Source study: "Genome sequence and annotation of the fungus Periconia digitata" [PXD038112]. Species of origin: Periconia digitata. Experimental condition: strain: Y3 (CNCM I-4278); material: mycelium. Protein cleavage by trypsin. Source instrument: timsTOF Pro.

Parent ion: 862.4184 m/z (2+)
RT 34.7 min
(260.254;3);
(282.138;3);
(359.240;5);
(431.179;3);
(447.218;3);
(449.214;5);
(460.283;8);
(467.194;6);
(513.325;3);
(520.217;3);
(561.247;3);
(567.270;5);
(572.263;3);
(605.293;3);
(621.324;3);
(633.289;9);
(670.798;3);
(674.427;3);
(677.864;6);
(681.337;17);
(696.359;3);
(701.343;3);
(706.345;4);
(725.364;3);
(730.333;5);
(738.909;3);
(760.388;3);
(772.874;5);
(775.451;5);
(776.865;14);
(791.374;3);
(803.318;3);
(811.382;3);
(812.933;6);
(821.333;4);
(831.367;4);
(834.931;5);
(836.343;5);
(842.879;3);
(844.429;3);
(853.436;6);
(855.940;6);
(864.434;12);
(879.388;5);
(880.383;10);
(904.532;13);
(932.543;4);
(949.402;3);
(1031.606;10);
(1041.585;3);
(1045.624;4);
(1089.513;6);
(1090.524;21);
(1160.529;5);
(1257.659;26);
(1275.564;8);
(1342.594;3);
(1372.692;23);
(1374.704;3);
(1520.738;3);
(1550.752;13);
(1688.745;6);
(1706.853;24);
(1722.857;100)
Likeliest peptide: GFFDPEQQTTLTALR
Confidence in the match: very likely, 90%
Formula: C77H118N20O25
Source protein: Uncharacterized protein (PDIGIT_LOCUS2993, A0A9W4XRE1)
Species: Periconia digitata
Identified fragments: y3 (359.240), y4 (460.283), y6 (674.427), y11 (1257.659), y12 (1372.692), y13^2 (760.388), b4 (467.194), b7 (821.333), b8 (949.402), y12-H2O^2 (677.864), p-H2O^2 (853.436)